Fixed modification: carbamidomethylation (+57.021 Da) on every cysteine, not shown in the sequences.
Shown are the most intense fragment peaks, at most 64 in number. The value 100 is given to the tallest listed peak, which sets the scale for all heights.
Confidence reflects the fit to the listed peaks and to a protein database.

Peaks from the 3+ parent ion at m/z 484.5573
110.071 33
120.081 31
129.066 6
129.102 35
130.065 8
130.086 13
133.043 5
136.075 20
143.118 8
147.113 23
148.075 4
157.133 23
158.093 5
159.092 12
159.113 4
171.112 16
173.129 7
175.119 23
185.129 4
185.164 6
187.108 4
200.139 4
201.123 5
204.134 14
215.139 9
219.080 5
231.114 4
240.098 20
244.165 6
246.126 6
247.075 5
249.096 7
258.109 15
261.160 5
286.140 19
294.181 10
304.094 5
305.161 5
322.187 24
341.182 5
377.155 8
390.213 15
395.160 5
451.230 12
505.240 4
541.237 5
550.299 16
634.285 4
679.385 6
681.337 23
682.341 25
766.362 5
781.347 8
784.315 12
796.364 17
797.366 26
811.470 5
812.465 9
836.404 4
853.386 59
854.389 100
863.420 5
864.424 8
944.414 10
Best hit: IEQHYFEDWGK, probability 0.99
Error: -1.1 ppm
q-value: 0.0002
Protein match: Metaxin-2 (Mtx2, O88441)
Residues: 249-259
Species: Mus musculus
Precursor neutral mass: 1450.650 Da
Stretches of unproven order: I1-Q3
Peak labels: y1-H2O at 129.102 | immonium H at 110.071 | immonium F at 120.081 | y1 at 147.113 | immonium Y at 136.075 | y3 at 390.213 | y2 at 204.134 | y1-NH3 at 130.086 | immonium W at 159.092 | y7 at 944.414 | a2 at 215.139 | y6 at 781.347 | y8++ at 541.237 | y2-NH3 at 187.108 | y4 at 505.240 | y5 at 634.285

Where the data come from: The origin of the sample is Mus musculus. The protease used was trypsin. Acquisition: HCD on Orbitrap Exploris 480.